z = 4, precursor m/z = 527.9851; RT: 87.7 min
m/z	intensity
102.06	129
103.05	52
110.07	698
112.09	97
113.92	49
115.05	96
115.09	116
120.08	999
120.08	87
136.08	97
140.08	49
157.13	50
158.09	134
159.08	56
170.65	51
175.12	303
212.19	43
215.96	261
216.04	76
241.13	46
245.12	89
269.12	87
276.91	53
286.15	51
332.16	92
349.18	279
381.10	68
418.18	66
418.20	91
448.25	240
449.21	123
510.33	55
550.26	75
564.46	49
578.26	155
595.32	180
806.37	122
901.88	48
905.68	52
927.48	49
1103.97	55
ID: REYEIDGRDY[Phospho]HFVSSR [0.99]
Modifications: phosphorylation on Y10; Formula: C88H130N27O32P; Theoretical neutral mass: 2107.9113 Da; Mass error: +0.0 ppm; Bonds covered: 8 of 15; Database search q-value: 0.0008; Precursor neutral mass: 2107.911 Da
Assigned peaks: 175.12 = y1 +R, 349.18 = y3 +SS, 448.25 = y4 +V, 595.32 = y5 +F, 286.15 = b2 +RE, 449.21 = b3 +Y, 578.26 = b4 +E, 806.37 = b6 +ID, 158.09 = y1-NH3, 245.12 = y2-NH3, 332.16 = y3-NH3, 269.12 = b2-NH3, 550.26 = a4, 381.10 = int(Y[Phospho]H), 102.06 = imm(E), 110.07 = imm(H), 112.09 = imm(R-NH3), 120.08 = imm(F), 136.08 = imm(Y), 216.04 = imm(Y(ph))

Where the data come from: Material from Mus musculus was analysed. The sample: method: TMT labelled, phosphopeptide enrichment, LC-MS/MS; extract: phosphotyrosine enrichment. The digest was prepared with trypsin. Note that fragmentation was by HCD.